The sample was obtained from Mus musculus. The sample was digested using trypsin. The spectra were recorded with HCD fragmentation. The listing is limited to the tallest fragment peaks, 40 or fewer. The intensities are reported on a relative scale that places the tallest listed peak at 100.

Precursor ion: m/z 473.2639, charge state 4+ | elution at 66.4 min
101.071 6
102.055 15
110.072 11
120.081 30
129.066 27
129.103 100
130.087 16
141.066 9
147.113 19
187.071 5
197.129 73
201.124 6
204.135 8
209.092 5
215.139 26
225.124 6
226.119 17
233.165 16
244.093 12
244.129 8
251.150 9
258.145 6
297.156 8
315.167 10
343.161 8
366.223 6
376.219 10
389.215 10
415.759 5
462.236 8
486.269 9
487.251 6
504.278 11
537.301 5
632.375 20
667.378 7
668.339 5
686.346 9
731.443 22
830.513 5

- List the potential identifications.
  EIADKFINEVVKQTQK
Certainty: very high

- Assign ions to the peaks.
  101.071: Q immonium | 102.055: a1 | 120.081: F immonium | 129.103: y1-H2O | 130.087: y1-NH3 | 147.113: y1 | 187.071: internal-AD | 215.139: a2 | 225.124: b2-H2O | 244.093: internal-NE | 244.129: y4-NH3++ | 258.145: y2-NH3 | 315.167: internal-ADK | 343.161: internal-NEV | 366.223: y6++ | 376.219: y3 | 415.759: y7++ | 462.236: internal-ADKF | 486.269: y4-H2O | 487.251: y4-NH3 | 504.278: y4 | 537.301: y9++ | 632.375: y5 | 667.378: y11++ | 686.346: b6-H2O | 731.443: y6 | 830.513: y7

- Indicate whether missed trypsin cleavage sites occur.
  Missed cleavages: 2; C-terminal to K5 and K12.

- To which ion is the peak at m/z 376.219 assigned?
  At m/z 376.219 the ion is y3, which denotes the last 3 residues (TQK), charge 1+.

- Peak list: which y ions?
  y1, y3, y4, y5, y6, y7, y9 and y11.